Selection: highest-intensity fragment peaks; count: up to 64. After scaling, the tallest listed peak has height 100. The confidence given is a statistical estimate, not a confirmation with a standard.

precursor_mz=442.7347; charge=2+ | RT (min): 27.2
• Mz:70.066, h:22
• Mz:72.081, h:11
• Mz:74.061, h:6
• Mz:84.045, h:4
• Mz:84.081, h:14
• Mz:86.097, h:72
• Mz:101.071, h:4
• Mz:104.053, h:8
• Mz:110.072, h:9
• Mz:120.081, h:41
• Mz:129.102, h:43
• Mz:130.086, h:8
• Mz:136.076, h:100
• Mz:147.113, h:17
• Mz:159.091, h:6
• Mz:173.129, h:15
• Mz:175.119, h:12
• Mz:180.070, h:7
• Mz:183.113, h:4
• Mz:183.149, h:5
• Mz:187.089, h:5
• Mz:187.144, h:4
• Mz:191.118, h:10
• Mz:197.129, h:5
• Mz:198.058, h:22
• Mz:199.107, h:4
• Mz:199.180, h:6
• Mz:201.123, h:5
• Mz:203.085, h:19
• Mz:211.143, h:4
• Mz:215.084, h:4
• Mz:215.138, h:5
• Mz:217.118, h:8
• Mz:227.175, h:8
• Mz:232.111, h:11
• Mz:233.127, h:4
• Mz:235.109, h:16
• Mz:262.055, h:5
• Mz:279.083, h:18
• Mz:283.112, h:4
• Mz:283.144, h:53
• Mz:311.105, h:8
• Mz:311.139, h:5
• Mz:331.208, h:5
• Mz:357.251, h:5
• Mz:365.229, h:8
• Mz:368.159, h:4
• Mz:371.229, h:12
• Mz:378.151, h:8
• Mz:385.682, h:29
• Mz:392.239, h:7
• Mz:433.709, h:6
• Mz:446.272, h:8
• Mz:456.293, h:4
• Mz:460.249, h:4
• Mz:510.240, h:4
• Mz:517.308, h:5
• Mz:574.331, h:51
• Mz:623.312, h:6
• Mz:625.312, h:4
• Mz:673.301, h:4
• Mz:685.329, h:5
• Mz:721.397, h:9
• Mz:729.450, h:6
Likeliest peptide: YFGATIGR
Confidence: very strong
PTMs: none
Chemical formula: C41H61N11O11
Precursor error: -0.4 ppm
Assignments: {"y1": 175.119, "y4": 446.272, "y5": 517.308, "y6": 574.331, "y7": 721.397, "b2": 311.139, "b3": 368.159, "a2": 283.144, "int(TI-CO)": 187.144, "int(TI-H2O)": 197.129, "int(TI)": 215.138, "T immonium": 74.061, "L/I immonium": 86.097, "F immonium": 120.081, "Y immonium": 136.076}

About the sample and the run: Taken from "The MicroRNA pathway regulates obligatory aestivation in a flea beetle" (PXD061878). This one is from Psylliodes chrysocephalus. Proteins were cut into peptides with trypsin. Tandem mass spectra were obtained on Q Exactive by means of HCD fragmentation.